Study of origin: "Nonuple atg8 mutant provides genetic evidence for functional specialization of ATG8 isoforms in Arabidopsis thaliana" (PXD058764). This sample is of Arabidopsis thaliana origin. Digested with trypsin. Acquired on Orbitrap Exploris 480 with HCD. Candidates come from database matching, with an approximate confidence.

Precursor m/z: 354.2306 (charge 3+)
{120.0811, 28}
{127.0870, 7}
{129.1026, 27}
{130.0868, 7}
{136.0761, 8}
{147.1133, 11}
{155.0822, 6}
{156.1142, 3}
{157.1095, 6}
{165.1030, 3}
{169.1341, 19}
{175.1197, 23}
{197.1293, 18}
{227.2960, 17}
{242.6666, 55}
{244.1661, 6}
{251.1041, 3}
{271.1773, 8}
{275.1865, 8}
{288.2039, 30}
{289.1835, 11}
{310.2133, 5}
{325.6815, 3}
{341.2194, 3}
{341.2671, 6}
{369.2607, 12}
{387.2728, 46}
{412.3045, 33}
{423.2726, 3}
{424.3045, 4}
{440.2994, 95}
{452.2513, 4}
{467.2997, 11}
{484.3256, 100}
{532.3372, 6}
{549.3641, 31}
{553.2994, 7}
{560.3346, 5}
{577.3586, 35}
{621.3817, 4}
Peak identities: 127.09 [b2-NH3++], 157.11 [y1-H2O], 169.13 [int PV-CO], 175.12 [y1], 197.13 [int PV], 242.67 [y4++], 271.18 [y2-NH3], 288.20 [y2], 289.18 [b5++], 310.21 [int PVI], 341.27 [a3], 369.26 [b3], 387.27 [y3], 412.30 [a4], 423.27 [b4-NH3], 440.30 [b4], 467.30 [y4-NH3], 484.33 [y4], 549.36 [a5], 560.33 [b5-NH3], 577.36 [b5], 621.38 [y5]
Best match: RLVAHPVIR
Estimated probability: 99%
Could also be: none close
Molecular formula: C48H85N17O10; Precursor error: +3.2 ppm; Intensity explained: 78%; Measured neutral mass: 1059.670 Da